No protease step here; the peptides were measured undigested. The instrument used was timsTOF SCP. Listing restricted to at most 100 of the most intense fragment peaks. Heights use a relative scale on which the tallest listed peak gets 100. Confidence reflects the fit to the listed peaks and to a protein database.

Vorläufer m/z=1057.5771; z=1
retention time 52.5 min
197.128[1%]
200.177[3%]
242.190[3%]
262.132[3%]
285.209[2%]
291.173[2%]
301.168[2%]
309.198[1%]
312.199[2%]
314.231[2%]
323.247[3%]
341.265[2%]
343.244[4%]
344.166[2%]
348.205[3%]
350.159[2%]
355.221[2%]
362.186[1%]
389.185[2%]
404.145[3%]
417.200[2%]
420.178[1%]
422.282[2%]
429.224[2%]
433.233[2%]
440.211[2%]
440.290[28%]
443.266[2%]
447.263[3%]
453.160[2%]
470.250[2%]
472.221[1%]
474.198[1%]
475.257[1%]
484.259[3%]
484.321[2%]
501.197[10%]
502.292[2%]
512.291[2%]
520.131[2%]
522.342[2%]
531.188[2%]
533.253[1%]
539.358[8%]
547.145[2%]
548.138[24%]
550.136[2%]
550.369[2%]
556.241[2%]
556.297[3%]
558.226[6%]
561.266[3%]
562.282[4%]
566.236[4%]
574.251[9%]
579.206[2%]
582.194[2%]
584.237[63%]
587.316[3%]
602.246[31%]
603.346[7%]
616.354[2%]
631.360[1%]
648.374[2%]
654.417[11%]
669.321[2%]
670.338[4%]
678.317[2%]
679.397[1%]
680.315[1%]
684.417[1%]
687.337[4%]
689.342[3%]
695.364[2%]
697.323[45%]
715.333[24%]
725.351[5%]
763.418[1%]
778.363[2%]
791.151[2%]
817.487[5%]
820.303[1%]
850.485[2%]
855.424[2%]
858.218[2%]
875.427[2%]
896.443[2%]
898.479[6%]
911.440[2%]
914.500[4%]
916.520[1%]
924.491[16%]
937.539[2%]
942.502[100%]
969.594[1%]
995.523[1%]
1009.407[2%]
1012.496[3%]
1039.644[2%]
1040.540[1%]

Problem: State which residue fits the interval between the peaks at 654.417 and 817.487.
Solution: It works out to 163.070, which fits tyrosine (Y) (residue mass 163.063).

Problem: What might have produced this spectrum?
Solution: [Gln->pyro-Glu]-QEYPTLKVP
Match confidence: 99%
Not ruled out: none found

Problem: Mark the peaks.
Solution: y(3) = 343.244; y(6) = 654.417; y(7) = 817.487; b(3) = 404.145; b(4) = 501.197; b(5) = 602.246; b(6) = 715.333; b(8) = 942.502; y(2)-H2O = 197.128; y(5)-H2O = 539.358; b(5)-H2O = 584.237; b(6)-H2O = 697.323; b(8)-H2O = 924.491; a(5) = 574.251; a(6) = 687.337; a(8) = 914.500; p-NH3 = 1040.540; int LK = 242.190; int PTLK = 440.290; int YPTL = 475.257